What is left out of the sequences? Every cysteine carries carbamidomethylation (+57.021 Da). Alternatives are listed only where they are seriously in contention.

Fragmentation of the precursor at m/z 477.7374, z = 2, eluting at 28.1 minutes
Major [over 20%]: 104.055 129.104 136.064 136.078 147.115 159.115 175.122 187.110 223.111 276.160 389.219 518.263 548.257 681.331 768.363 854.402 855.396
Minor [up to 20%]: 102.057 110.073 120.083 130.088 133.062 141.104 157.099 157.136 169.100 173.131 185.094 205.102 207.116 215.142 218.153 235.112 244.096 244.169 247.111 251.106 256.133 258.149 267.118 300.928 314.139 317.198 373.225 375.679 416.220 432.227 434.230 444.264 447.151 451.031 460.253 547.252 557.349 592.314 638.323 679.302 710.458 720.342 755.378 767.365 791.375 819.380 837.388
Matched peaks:
m/z 102.057: immonium E
m/z 136.078: immonium Y
m/z 159.115: a2
m/z 169.100: b2-H2O
m/z 175.122: y1
m/z 187.110: b2
m/z 223.111: internal SY-CO
m/z 251.106: internal SY
m/z 256.133: b3-H2O
m/z 375.679: y6-H2O++
m/z 389.219: y3
m/z 518.263: y4
m/z 681.331: y5
m/z 768.363: y6
m/z 837.388: y7-H2O
m/z 855.396: y7
Best hit: VSSYEVDR
Estimated confidence: 0.99
Chemical formula: C40H63N11O16 | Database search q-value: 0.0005 | Protein: Deoxyribodipyrimidine photo-lyase (CKN69_08580, A0A7Z8CZ13) | Protein's organism: Carnobacterium divergens | Precursor neutral mass: 953.460 Da | Order not fixed by the main ion series: V6-D7

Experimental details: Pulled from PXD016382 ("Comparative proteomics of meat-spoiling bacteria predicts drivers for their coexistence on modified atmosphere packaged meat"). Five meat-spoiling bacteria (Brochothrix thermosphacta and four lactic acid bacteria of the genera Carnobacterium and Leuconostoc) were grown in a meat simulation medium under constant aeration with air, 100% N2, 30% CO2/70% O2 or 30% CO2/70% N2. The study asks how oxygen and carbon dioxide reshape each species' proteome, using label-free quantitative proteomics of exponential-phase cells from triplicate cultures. Sample conditions: material: bacterial cells; medium: meat simulation medium; time: exponential growth phase. The peptides result from digestion with trypsin. Recorded with HCD fragmentation (instrument: Q Exactive HF-X).